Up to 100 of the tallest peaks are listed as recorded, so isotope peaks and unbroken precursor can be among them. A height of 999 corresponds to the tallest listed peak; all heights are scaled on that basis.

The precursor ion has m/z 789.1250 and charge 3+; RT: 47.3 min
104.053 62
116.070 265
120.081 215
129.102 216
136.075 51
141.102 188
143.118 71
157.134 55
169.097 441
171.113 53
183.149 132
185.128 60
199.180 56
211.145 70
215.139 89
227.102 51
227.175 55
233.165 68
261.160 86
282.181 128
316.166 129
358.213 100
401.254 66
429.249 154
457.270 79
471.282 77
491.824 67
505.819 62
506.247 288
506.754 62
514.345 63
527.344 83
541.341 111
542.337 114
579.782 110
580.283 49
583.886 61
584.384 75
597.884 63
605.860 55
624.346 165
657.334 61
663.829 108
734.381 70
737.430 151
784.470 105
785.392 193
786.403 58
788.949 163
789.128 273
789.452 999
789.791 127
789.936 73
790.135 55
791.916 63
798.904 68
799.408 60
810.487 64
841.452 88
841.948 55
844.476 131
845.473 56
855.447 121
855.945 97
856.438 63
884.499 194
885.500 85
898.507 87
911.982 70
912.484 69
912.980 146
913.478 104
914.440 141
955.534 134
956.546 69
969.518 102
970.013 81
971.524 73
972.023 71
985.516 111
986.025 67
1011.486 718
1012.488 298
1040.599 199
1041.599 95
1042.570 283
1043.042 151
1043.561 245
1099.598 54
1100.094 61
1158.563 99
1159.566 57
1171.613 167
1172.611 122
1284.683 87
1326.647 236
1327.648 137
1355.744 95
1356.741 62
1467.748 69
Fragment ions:
- 624.346: y5
- 737.430: y6
- 884.499: y7
- 955.534: y8
- 1042.570: y9
- 1171.613: y10
- 1284.683: y11
- 1355.744: y12
- 171.113: b2
- 784.470: b7
- 505.819: b9 2+
- 541.341: b10 2+
- 597.884: b11 2+
- 129.102: y1-H2O
- 143.118: a2
- 789.128: prec 3+
- 120.081: immonium F
- 136.075: immonium Y
- 885.500: y7 13C
- 956.546: y8 13C
- 1172.611: y10 13C
- 1356.741: y12 13C
Sequence: GLSREKILLALESAFLSAYRK (almost certain)
Elemental formula: C108H181N29O30
Calculated mass: 2364.3529 Da
Precursor mass error: +0.1 ppm
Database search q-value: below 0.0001
Protein: Transcription termination/antitermination protein NusA (nusA, B2UQQ4)
Likely co-fragmented peptide: MPIKINFPVPAFPEGASFFTR, charge 3, m/z 789.42; its peaks: y5 657.334, y7 785.392, b7 844.476, y8 914.440, y9 1011.486, b9 1040.599, y10 1158.563, y12 1326.647

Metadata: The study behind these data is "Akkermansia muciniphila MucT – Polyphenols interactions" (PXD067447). Species of origin: Akkermansia muciniphila ATCC BAA-835. Recorded for this sample: strain: MucT (ATCC BAA-835); material: cells; medium: basal medium; treatment: vehicle control; time: 21 h. Enzyme: trypsin. Mass spectrometer: Orbitrap Exploris 480. Fragmentation method: HCD.